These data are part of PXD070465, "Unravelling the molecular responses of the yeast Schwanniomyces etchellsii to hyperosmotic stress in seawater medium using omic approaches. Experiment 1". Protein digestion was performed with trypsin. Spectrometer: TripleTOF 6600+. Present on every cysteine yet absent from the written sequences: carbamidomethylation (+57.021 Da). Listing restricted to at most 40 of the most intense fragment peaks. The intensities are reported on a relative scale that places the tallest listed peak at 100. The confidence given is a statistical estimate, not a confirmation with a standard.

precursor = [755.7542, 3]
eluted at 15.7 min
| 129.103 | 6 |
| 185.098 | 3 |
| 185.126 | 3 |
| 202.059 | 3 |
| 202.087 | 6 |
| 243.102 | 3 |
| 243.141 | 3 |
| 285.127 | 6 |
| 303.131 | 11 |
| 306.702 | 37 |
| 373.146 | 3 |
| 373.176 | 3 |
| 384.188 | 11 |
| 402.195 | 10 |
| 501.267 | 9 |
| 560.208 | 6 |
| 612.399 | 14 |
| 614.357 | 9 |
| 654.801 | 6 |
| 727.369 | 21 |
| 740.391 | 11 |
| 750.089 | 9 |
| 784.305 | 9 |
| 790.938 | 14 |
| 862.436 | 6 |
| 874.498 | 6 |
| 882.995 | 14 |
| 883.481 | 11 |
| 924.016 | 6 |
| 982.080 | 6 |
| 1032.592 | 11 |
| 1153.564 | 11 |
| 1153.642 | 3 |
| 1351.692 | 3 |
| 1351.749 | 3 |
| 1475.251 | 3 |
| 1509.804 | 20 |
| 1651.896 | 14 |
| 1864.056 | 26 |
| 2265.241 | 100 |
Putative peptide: SNTVVIAATNRPNSIDPALRR - 90%
Mods: none
Chemical formula: C95H165N33O31
Monoisotopic mass: 2264.2349 Da
Precursor error: +2.6 ppm
Explained intensity: 72%
Bond coverage: 8 of 20
Order not shown by the fragments: S1-N2, T9-D16, P17-R21
What each peak is:
303.131  b(3)
306.702  y(5)²⁺
384.188  b(4)-H2O
402.195  b(4)
501.267  b(5)
612.399  y(5)
614.357  b(6)
750.089  precursor-NH3³⁺
790.938  y(14)²⁺
874.498  y(16)-NH3²⁺
882.995  y(16)²⁺
924.016  y(17)-NH3²⁺
982.080  y(18)²⁺
1032.592  y(19)²⁺
1509.804  y(13)
1651.896  y(15)
1864.056  y(17)
2265.241  precursor